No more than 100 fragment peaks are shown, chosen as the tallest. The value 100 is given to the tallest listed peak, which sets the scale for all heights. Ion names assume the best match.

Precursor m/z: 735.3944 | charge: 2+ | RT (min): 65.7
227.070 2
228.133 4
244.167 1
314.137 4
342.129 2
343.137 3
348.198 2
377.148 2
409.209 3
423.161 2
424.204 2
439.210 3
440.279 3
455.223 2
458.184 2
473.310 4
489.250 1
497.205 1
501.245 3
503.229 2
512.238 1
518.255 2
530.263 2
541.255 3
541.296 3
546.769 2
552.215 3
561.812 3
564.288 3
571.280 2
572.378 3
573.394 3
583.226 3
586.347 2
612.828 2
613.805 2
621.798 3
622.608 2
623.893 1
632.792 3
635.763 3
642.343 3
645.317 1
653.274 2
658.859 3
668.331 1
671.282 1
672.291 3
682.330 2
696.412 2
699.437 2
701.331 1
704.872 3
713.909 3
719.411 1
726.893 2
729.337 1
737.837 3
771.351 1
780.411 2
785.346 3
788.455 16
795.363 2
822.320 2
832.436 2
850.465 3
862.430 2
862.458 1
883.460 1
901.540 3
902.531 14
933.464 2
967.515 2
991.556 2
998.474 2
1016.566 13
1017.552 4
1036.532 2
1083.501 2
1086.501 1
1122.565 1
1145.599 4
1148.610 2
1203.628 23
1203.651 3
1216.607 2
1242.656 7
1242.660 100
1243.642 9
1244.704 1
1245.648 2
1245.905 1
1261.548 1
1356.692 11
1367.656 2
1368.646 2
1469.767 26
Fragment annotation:
473.310: y4
572.378: y5 +V
788.455: y7 +ES
901.540: y8 +I
1016.566: y9 +D
1145.599: y10 +E
1242.660: y11 +P
1356.692: y12 +N
228.133: b2 +IN
682.330: b6
612.828: y11-H2O++
726.893: parent-NH3++
342.129: internal PED
Matches:
1. INPEDIESVNVLK, firm
Modified residues: none; Molecular formula: C64H108N16O23; Calculated mass: 1468.7773 Da; Protein: SusC-like TonB-dependent receptor (Fjoh_0403, A5FMY7); Residues: 217-229; Organism: Flavobacterium johnsoniae; Observed mass: 1468.774 Da; Cleavage: one end was not made by the enzyme; Order taken from the database: E7-S8, N10-K13

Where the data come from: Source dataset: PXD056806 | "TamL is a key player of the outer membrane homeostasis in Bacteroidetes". The origin of the sample is Flavobacterium johnsoniae. Recorded for this sample: medium: CYE medium. Proteolysis was carried out with trypsin. Recorded on timsTOF Pro.